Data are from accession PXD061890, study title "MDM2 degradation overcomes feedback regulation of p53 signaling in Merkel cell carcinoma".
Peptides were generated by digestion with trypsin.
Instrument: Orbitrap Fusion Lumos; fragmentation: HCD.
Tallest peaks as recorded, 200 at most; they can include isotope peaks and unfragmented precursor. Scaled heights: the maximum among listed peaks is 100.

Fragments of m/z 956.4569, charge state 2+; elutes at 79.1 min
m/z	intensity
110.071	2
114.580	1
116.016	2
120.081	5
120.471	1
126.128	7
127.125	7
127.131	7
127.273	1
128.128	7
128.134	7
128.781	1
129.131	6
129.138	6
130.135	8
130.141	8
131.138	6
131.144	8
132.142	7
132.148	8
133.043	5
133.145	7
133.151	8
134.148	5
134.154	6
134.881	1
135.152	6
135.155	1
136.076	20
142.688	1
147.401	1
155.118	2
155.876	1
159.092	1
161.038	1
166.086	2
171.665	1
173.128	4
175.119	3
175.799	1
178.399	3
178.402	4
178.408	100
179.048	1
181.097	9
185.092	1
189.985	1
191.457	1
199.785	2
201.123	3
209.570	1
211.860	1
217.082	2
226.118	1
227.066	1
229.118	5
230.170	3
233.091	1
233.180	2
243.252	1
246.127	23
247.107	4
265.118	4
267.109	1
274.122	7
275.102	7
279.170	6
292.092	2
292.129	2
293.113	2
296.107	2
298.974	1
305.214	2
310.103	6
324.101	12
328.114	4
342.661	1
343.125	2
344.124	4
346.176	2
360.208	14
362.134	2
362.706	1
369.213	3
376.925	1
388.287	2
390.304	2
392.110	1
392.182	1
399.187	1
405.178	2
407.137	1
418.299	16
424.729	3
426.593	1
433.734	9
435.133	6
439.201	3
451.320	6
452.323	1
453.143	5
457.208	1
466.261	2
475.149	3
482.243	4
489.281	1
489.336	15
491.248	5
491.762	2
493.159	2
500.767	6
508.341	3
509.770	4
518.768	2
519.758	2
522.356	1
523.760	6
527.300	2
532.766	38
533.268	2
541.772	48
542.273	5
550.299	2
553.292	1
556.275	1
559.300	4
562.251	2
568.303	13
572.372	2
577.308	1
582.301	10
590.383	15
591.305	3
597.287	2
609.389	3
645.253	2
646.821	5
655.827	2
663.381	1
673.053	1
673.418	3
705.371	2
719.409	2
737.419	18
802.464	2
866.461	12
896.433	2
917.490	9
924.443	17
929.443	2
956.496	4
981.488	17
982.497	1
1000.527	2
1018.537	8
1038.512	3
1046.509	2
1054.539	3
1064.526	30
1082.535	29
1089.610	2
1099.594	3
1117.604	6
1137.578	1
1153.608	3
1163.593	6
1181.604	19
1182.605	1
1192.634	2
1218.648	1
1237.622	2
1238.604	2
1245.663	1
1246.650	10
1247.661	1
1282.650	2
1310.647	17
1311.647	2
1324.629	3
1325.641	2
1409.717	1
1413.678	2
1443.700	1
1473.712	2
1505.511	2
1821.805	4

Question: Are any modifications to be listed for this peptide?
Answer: Yes. Present: a TMTpro tag on the N-terminus, oxidation on M4 and carbamidomethylation on C11.

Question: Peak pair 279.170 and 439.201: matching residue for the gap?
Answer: The step is 160.031; cysteine (C) with carbamidomethylation has residue mass 160.031 and matches it.

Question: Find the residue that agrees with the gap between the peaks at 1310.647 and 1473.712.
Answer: A residue mass of 163.063, that of tyrosine (Y), matches the observed gap of 163.065.

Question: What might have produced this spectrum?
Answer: [TMTpro]-LATM[Oxidation]EDTVEYC[Carbamidomethyl]LF, very high, 99%

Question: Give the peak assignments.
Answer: imm F = 120.081; reporter = 126.128; reporter = 127.125; reporter = 127.131; reporter = 128.128; reporter = 128.134; reporter = 129.131; reporter = 129.138; reporter = 130.135; reporter = 130.141; reporter = 131.138; reporter = 131.144; reporter = 132.142; reporter = 132.148; imm C(cam) = 133.043; reporter = 133.145; reporter = 133.151; reporter = 134.148; reporter = 134.154; reporter = 135.152; reporter = 135.155; imm Y = 136.076; y1 = 166.086; y2 = 279.170; cleaved tag = 305.214; a1 = 390.304; M[Oxidation]ED internal = 392.110; VEY internal = 392.182; b1 = 418.299; EYC[Carbamidomethyl]-H2O internal = 435.133; y3 = 439.201; EYC[Carbamidomethyl] internal = 453.143; b2 = 489.336; TM[Oxidation]ED internal = 493.159; b3-H2O = 572.372; b3 = 590.383; b4-CH4SO = 673.418; b4-H2O = 719.409; b4 = 737.419; b5-CH4SO = 802.464; b5 = 866.461; b6-CH4SO = 917.490; b6 = 981.488; b6 M+1 = 982.497; b7-CH4SO = 1018.537; a7 = 1054.539; b7-H2O = 1064.526; b7 = 1082.535; b8-CH4SO = 1117.604; a8 = 1153.608; b8-H2O = 1163.593; b8 = 1181.604; b8 M+1 = 1182.605; b9-CH4SO = 1246.650; b9-CH4SO M+1 = 1247.661; a9 = 1282.650; b9 = 1310.647; b9 M+1 = 1311.647; b10-CH4SO = 1409.717; b10 = 1473.712

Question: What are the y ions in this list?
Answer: y1, y2 and y3.

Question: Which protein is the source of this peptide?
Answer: Protein ecdysoneless homolog (ECD, O95905), residues 7 to 19.

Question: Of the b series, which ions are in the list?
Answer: b1, b2, b3, b4, b5, b6, b7, b8, b9 and b10.